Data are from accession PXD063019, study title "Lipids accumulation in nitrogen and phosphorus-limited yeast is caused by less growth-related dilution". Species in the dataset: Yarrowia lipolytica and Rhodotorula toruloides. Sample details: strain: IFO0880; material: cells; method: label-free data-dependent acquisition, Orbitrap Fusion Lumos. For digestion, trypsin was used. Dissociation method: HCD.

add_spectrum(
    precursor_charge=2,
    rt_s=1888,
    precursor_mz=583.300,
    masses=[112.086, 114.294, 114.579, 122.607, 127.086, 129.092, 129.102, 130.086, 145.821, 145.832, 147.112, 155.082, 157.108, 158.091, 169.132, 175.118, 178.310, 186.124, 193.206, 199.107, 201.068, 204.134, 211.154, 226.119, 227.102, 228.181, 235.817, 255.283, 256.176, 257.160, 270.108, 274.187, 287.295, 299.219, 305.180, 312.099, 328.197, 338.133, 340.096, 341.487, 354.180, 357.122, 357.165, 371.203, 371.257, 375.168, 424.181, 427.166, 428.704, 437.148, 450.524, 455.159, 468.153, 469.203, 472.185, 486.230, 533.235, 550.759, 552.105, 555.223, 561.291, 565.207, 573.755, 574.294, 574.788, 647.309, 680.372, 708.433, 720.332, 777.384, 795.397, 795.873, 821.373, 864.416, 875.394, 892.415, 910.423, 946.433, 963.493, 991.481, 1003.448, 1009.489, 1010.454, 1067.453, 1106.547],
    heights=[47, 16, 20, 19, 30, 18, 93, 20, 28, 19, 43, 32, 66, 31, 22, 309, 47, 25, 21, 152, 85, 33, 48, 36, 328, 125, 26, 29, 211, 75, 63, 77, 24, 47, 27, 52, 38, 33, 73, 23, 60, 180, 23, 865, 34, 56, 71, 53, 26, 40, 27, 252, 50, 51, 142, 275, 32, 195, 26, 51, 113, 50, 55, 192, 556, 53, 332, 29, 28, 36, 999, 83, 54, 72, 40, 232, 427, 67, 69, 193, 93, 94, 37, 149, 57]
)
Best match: RVN(deam)DFSTAVR
Estimated confidence: very high
Could also be: none
Mods: deamidation on N3; Elemental formula: C49H80N16O17; Calculated monoisotopic mass: 1164.5887 Da; Bond coverage: 8 of 9; Order taken from the database: F5-S6
Annotation:
* 795.40 = y7
* 371.20 = b3
* 574.79 = parent-NH3 2+
* 910.42 = y8
* 680.37 = y6
* 175.12 = y1
* 486.23 = b4
* 892.42 = b8
* 256.18 = b2
* 991.48 = b9
* 574.29 = parent-H2O 2+
* 228.18 = a2
* 1009.49 = y9
* 274.19 = y2
* 257.16 = y2-NH3
* 864.42 = a8
* 963.49 = a9
* 157.11 = y1-H2O
* 354.18 = b3-NH3
* 821.37 = b7
* 469.20 = b4-NH3
* 112.09 = immonium R-NH3
* 875.39 = b8-NH3
* 328.20 = y3-NH3
* 777.38 = y7-H2O
* 158.09 = y1-NH3
* 720.33 = b6